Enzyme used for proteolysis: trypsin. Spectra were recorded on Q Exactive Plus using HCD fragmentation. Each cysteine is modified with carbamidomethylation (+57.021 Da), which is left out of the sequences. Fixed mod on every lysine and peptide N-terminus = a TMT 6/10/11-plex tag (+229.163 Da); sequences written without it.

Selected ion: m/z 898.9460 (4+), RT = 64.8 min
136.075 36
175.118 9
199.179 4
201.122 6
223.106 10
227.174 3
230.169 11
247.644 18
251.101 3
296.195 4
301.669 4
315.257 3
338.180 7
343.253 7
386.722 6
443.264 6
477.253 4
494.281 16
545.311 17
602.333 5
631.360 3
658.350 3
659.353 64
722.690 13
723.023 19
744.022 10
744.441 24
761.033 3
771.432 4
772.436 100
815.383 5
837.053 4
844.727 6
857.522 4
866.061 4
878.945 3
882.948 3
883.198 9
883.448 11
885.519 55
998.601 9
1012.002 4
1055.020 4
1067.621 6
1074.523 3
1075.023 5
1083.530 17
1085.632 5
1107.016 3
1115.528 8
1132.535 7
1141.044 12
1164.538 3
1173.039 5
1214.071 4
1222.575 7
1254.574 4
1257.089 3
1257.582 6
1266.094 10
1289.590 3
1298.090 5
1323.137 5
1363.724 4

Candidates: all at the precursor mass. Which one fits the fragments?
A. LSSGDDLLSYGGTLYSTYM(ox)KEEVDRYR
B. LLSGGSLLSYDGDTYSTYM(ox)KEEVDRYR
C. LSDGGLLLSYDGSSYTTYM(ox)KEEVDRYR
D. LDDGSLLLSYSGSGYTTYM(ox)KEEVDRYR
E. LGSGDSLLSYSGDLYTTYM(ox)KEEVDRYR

Answer: C (LSDGGLLLSYDGSSYTTYM(ox)KEEVDRYR).

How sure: 99%
Peak identities:
m/z 136.075: imm Y
m/z 175.118: y1
m/z 199.179: LL-CO internal
m/z 201.122: LS internal
m/z 223.106: SY-CO internal
m/z 227.174: LL internal
m/z 230.169: intact tag
m/z 247.644: y3++
m/z 251.101: SY internal
m/z 315.257: a1
m/z 338.180: y2
m/z 343.253: b1
m/z 477.253: y3-NH3
m/z 494.281: y3
m/z 545.311: b3
m/z 602.333: b4
m/z 631.360: a5
m/z 659.353: b5
m/z 744.022: y16+++
m/z 744.441: a6
m/z 772.436: b6
m/z 857.522: a7
m/z 882.948: precursor-CH4SO++++
m/z 883.198: precursor-CH4SO++++ M+1
m/z 883.448: precursor-CH4SO++++ M+2
m/z 885.519: b7
m/z 998.601: b8
m/z 1067.621: b9-H2O
m/z 1083.530: y16-CH4SO++
m/z 1085.632: b9
m/z 1107.016: y16-NH3++
m/z 1115.528: y16++
m/z 1141.044: y17-CH4SO++
m/z 1164.538: y17-NH3++
m/z 1173.039: y17++
m/z 1222.575: y18-CH4SO++
m/z 1254.574: y18++
m/z 1266.094: y19-CH4SO++
m/z 1298.090: y19++
m/z 1363.724: b11